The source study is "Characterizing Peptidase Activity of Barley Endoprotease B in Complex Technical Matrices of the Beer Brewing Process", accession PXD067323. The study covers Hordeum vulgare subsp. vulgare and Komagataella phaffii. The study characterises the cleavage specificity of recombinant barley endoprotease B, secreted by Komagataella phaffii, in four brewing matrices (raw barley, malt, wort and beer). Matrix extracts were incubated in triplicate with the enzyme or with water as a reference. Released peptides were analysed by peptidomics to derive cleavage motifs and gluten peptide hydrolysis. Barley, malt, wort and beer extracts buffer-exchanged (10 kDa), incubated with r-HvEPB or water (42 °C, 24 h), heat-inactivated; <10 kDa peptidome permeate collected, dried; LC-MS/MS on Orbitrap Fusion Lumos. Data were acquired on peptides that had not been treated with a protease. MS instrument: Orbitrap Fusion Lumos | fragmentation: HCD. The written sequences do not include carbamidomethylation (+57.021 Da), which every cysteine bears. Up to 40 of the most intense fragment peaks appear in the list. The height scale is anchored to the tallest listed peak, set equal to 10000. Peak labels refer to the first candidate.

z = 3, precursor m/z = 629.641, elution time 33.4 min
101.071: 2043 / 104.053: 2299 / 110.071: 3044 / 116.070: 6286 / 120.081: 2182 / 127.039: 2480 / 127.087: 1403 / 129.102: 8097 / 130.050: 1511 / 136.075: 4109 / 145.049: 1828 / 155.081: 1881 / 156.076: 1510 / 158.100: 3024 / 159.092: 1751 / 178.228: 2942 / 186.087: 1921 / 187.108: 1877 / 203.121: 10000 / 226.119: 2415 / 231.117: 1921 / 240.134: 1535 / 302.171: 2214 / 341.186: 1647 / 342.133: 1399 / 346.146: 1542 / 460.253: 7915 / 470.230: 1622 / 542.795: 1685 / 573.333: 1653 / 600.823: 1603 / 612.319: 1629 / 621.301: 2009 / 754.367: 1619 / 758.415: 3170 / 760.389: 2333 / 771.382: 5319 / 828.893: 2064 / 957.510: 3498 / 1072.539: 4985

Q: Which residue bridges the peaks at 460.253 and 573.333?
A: For a gap of 113.080, the match is leucine or isoleucine (L/I), with residue mass 113.084.

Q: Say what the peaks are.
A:
  203.121 a(2)
  460.253 y(4)
  771.382 y(14)(2+)
  1072.539 y(10)
  957.510 y(9)
  758.415 y(7)
  104.053 Imm-M
  828.893 y(15)(2+)
  101.071 Imm-Q
  186.087 int QG
  231.117 b(2)
  573.333 y(5)
  600.823 y(11)(2+)
  346.146 b(3)
  342.133 int PDE

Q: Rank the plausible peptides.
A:
* MVDPDEKDAQGQLPSRT [good]

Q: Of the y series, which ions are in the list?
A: y4, y5, y7, y9, y10, y11, y14 and y15.

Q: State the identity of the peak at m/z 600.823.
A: m/z 600.823 = y(11)(2+); the last 11 residues (KDAQGQLPSRT), charge 2+.